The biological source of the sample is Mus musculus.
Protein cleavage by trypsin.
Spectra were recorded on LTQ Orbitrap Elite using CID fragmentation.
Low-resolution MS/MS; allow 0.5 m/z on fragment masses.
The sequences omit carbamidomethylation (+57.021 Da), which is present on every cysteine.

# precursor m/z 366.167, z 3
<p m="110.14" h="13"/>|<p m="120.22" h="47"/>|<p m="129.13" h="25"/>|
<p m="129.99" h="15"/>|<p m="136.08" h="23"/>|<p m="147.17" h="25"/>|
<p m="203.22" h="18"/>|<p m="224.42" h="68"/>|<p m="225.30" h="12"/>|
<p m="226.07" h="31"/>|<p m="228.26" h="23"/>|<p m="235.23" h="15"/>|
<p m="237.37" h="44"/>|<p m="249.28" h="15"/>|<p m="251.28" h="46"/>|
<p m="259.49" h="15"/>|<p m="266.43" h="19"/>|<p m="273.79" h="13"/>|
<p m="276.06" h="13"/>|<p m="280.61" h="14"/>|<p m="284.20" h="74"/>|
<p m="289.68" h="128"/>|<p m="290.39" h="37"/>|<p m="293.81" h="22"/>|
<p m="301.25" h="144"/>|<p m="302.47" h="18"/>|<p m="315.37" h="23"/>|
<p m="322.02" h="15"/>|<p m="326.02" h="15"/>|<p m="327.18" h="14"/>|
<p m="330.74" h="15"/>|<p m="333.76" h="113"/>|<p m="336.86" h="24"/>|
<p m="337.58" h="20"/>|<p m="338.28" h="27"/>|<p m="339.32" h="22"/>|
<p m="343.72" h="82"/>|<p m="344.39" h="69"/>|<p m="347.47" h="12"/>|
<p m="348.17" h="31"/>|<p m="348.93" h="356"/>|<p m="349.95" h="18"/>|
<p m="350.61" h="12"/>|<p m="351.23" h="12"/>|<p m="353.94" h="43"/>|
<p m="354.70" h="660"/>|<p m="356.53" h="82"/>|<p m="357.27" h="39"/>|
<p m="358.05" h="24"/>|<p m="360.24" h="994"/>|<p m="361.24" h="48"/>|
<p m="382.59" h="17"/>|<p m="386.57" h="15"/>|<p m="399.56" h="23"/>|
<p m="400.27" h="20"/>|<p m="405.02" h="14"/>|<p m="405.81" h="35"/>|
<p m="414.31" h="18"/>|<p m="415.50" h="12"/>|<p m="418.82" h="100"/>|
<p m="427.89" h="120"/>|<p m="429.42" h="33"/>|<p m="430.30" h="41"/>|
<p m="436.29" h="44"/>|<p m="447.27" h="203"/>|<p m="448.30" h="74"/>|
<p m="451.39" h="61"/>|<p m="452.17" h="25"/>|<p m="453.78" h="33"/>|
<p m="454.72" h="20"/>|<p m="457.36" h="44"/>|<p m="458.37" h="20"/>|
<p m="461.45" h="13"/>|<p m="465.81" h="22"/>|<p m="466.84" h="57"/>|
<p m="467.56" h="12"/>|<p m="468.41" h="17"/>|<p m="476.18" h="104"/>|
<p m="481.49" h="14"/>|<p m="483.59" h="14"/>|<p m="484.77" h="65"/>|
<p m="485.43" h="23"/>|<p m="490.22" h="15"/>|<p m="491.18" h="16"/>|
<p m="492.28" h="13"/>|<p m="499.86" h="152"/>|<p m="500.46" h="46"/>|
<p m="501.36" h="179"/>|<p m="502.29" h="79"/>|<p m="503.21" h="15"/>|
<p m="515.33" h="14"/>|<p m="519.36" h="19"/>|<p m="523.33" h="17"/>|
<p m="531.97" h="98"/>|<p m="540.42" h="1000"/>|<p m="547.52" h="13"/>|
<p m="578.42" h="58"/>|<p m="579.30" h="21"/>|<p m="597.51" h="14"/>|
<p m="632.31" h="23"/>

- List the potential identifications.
  QNEFMYHK
Estimated probability: 99%

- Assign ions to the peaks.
  120.22 [imm(F)]; 136.08 [imm(Y)]; 147.17 [y1+]; 284.20 [y2+]; 289.68 [y4++]; 360.24 [parent-H2O+++]; 418.82 [y6-H2O++]; 427.89 [y6++]; 447.27 [y3+]; 448.30 [y3+ isotope]; 578.42 [y4+]; 579.30 [y4+ isotope]

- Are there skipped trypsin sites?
  No missed cleavages.